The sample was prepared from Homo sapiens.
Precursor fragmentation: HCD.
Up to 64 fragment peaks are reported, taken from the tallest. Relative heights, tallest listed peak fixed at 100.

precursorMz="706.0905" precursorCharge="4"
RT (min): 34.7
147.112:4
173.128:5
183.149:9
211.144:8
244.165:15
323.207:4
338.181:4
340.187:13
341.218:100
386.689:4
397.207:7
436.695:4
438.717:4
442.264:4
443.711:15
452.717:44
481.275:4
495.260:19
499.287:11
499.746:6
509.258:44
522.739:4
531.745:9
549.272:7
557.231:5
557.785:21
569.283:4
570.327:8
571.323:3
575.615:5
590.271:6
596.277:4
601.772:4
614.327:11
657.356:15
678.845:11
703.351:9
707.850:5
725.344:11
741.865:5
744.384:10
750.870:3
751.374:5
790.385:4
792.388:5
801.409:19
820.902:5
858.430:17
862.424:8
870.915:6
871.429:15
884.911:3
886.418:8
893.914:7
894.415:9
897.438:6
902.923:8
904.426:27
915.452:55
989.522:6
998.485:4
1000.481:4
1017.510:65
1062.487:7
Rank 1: SLHDHLSNLPLEGSTGTM(ox)GGGSSAGTPPK
Est. probability: 99%
PTMs: oxidation on M18
Molecular formula: C117H189N35O44S
Calculated monoisotopic mass: 2820.3348 Da
Share of listed intensity explained: 90%
Backbone bonds with an ion: 22 of 28
Protein match: Testis-specific serine kinase substrate (TSKS, Q9UJT2)
Residues the ladder does not order: S1-H3, D4-H5, G13-S14, T15-T17
Peak identities:
- 147.112: y1
- 173.128: a2
- 183.149: int(LP-CO)
- 211.144: int(LP)
- 244.165: y2
- 323.207: y3-H2O
- 338.181: b3
- 340.187: int(PLE)
- 341.218: y3
- 386.689: b7-H2O++
- 397.207: int(PLEG)
- 442.264: y4
- 443.711: b8-H2O++
- 452.717: b8++
- 481.275: y5-H2O
- 499.287: y5
- 499.746: y12-CH4SO++
- 509.258: b9++
- 522.739: y12-H2O++
- 531.745: y12++
- 549.272: b10-NH3++
- 557.785: b10++
- 570.327: y6
- 590.271: b5
- 601.772: y14-H2O++
- 614.327: b11++
- 657.356: y7
- 678.845: b12++
- 703.351: b6
- 741.865: b14-H2O++
- 744.384: y8
- 750.870: b14++
- 751.374: b14++ 13C
- 790.385: b7
- 792.388: b15-H2O++
- 801.409: y9
- 820.902: b16-H2O++
- 858.430: y10
- 871.429: b17-H2O++
- 886.418: b8-H2O
- 893.914: y20-H2O++
- 894.415: y20-NH3++
- 897.438: y11-H2O
- 902.923: y20++
- 904.426: b8
- 915.452: y11
- 989.522: a9
- 998.485: y12-CH4SO
- 1000.481: b9-NH3
- 1017.510: b9
- 1062.487: y12